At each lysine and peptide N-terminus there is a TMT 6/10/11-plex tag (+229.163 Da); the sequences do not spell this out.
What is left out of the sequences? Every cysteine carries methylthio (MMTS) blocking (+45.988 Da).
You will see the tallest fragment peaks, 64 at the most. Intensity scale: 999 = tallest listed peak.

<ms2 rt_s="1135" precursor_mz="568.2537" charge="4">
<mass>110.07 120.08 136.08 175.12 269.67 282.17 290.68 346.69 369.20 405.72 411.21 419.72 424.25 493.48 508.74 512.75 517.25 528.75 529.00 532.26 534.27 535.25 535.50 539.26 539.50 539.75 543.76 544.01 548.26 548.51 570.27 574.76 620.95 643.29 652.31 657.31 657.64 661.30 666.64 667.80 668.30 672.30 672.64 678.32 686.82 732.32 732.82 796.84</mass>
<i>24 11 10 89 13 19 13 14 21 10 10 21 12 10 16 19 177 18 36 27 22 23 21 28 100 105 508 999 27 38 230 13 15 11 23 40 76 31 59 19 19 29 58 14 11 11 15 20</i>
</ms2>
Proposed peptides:
1. GHREEGEDFS[Phospho]REYGHR, confident
Mods: phosphorylation on S10 | Calculated mass: 2268.9865 Da | Mass error: -0.3 ppm | Bonds covered: 9 of 15 | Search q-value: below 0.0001 | Species: Mus musculus | Residues the ladder does not order: G1-H2, G6-E7, F9-R11, G14-H15
Annotated peaks:
175.12 → y1 +R
369.20 → y3 +GH
532.26 → y4 +Y
661.30 → y5 +E
424.25 → b2 +GH
290.68 → b3^2 +R
419.72 → b5^2 +EE
512.75 → b7^2 +GE
570.27 → b8^2 +D
643.29 → y5-H2O
517.25 → y8-H3PO4^2
574.76 → y9-H3PO4^2
667.80 → y11-H3PO4^2
732.32 → y12-H3PO4^2
282.17 → b3-NH3^2
346.69 → b4-NH3^2
411.21 → b5-NH3^2
678.32 → b10-H3PO4^2
796.84 → b11-NH3^2
543.76 → parent-H3PO4^4
110.07 → immonium H
120.08 → immonium F
136.08 → immonium Y
544.01 → parent-H3PO4^4 13C
668.30 → y11-H3PO4^2 13C
732.82 → y12-H3PO4^2 13C

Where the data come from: Organism(s): Mus musculus. The digest was prepared with trypsin. The experiment used Orbitrap Fusion Lumos as its mass spectrometer.